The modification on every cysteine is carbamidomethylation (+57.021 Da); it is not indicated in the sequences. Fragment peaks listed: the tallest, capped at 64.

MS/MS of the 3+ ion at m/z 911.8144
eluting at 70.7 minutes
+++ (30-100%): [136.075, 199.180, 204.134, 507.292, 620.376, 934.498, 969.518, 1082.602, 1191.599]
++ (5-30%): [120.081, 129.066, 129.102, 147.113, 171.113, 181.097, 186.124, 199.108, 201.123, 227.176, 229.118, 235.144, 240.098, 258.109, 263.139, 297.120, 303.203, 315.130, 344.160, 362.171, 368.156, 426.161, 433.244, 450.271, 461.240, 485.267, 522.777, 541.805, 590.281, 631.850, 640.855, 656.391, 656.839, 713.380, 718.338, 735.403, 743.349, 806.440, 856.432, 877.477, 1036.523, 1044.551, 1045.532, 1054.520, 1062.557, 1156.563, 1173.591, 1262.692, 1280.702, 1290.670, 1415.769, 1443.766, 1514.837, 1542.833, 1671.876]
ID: IIICRPTDIPTYVEQGAADIGFVGK (confident, 99%)
Calculated monoisotopic mass: 2732.4207 Da
Explained intensity: 94%
Fragment matches: y1 at 147.113 | y2 at 204.134 | y3 at 303.203 | y4 at 450.271 | y5 at 507.292 | y6 at 620.376 | y7 at 735.403 | y8 at 806.440 | y9 at 877.477 | y10 at 934.498 | y11 at 1062.557 | y12 at 1191.599 | y13 at 1290.670 | b2 at 227.176 | b5 at 656.391 | b8 at 969.518 | b8++ at 485.267 | b9 at 1082.602 | b9++ at 541.805 | b11 at 1280.702 | b11++ at 640.855 | b12 at 1443.766 | b13 at 1542.833 | b14 at 1671.876 | y1-H2O at 129.102 | y2-H2O at 186.124 | y4-NH3 at 433.244 | y11-H2O at 1044.551 | y11-NH3 at 1045.532 | y11-H2O++ at 522.777 | y12-H2O at 1173.591 | b11-H2O at 1262.692 | b11-H2O++ at 631.850 | b12-H2O++ at 713.380 | a2 at 199.180 | a12 at 1415.769 | a13 at 1514.837 | int GA at 129.066 | int IG at 171.113 | int PT-H2O at 181.097 | int PT at 199.108 | int DI-CO at 201.123 | int DI at 229.118 | int YV-CO at 235.144 | int EQ-H2O at 240.098 | int EQ at 258.109 | int YV at 263.139 | int EQG-H2O at 297.120 | int EQG at 315.130 | int PTY-H2O at 344.160 | int PTY at 362.171 | int PTYV at 461.240 | int PTYVE at 590.281 | int PTYVEQ at 718.338 | imm(F) at 120.081 | imm(Y) at 136.075

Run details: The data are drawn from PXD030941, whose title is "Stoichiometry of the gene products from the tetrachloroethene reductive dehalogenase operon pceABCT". The sample was taken from Dehalobacter restrictus. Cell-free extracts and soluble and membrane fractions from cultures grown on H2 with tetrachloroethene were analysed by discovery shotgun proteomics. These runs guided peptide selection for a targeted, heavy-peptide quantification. Enzyme: trypsin. Instrument = Orbitrap Exploris 480; fragmentation = HCD.